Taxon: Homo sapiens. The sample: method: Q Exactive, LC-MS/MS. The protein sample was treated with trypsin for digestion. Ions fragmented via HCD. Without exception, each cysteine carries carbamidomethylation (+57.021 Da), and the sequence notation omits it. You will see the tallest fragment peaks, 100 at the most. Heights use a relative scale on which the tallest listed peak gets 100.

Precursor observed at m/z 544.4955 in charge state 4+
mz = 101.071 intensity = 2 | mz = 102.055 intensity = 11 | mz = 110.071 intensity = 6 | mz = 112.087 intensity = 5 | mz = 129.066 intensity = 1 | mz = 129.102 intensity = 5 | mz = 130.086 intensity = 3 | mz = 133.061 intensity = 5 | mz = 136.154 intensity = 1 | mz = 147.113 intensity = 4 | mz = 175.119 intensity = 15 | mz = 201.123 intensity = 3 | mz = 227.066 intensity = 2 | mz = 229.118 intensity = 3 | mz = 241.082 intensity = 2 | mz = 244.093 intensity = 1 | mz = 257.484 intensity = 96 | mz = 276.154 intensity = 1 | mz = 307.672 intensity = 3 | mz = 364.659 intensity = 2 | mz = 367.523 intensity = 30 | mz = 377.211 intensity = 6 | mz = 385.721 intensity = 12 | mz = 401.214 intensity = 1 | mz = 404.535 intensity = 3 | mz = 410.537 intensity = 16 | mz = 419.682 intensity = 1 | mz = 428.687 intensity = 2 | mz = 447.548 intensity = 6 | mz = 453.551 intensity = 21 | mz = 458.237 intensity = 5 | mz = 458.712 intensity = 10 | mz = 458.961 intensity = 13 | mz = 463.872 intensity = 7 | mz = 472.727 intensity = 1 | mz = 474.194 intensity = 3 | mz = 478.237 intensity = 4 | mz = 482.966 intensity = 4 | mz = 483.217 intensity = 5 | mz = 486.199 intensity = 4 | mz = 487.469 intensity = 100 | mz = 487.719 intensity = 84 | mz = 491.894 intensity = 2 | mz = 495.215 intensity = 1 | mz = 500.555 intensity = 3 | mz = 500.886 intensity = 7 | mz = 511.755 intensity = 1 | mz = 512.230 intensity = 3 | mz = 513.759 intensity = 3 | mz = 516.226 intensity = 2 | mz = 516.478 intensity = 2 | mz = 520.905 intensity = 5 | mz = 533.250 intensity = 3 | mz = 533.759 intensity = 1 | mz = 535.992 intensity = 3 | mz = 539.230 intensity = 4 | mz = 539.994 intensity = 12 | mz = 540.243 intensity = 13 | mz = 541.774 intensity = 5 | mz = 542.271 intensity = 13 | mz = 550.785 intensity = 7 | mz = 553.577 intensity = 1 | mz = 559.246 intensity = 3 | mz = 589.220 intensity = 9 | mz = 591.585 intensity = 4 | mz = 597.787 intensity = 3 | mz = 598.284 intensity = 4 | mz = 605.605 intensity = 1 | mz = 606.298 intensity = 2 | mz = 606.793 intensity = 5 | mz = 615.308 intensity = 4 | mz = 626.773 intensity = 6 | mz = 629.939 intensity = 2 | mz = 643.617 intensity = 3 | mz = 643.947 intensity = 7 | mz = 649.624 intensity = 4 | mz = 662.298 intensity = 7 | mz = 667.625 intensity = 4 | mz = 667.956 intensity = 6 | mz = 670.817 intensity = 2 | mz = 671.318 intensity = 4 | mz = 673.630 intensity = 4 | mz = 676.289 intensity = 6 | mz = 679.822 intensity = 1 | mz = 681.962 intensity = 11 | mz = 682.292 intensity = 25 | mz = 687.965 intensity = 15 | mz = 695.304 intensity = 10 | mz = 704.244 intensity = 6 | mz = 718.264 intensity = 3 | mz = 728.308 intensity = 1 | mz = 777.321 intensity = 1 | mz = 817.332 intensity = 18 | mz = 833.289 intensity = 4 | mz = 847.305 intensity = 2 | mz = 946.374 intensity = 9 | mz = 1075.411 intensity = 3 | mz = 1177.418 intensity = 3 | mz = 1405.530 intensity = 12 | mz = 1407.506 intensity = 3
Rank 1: IDDRDSDEEGASDRRGPER [99%]
Molecular formula: C83H135N31O38
Calculated monoisotopic mass: 2173.9584 Da
Mass error: -2.5 ppm
Explained intensity: 74%
Cleavages seen: 14 of 18
Species: Homo sapiens
Residues whose order the peaks leave open: G10-D13, P17-E18
What each peak is: {"487.47": "y_17^4", "257.48": "y_6^3", "487.72": "y_17^4+i", "367.52": "y_10^3", "453.55": "y_12^3", "817.33": "b_7", "410.54": "y_11^3", "175.12": "y_1", "687.97": "y_18^3", "540.24": "precursor-NH3^4", "542.27": "y_10-NH3^2", "458.96": "y_16^4+i", "539.99": "precursor-H2O^4", "385.72": "y_6^2", "1405.53": "b_13", "102.06": "immonium E", "458.71": "y_16^4", "946.37": "b_8", "550.79": "y_10^2", "667.96": "b_18^3+i", "377.21": "y_6-NH3^2", "606.79": "y_11-NH3^2", "483.22": "b_4-NH3", "112.09": "immonium R-NH3", "520.91": "y_14^3", "541.77": "y_10-H2O^2", "458.24": "y_4", "667.63": "b_18^3", "478.24": "y_8-NH3^2", "649.62": "y_17^3", "615.31": "y_11^2", "671.32": "y_12-NH3^2", "229.12": "b_2", "1075.41": "b_9", "474.19": "internal DRDS", "513.76": "y_9-NH3^2", "559.25": "y_15^3", "307.67": "y_5^2", "201.12": "a_2", "516.23": "y_18^4", "491.89": "y_13^3", "101.07": "internal GA-CO", "670.82": "y_12-H2O^2", "606.30": "y_11-H2O^2", "516.48": "y_18^4+i", "129.07": "internal GA", "679.82": "y_12^2", "401.21": "y_3"}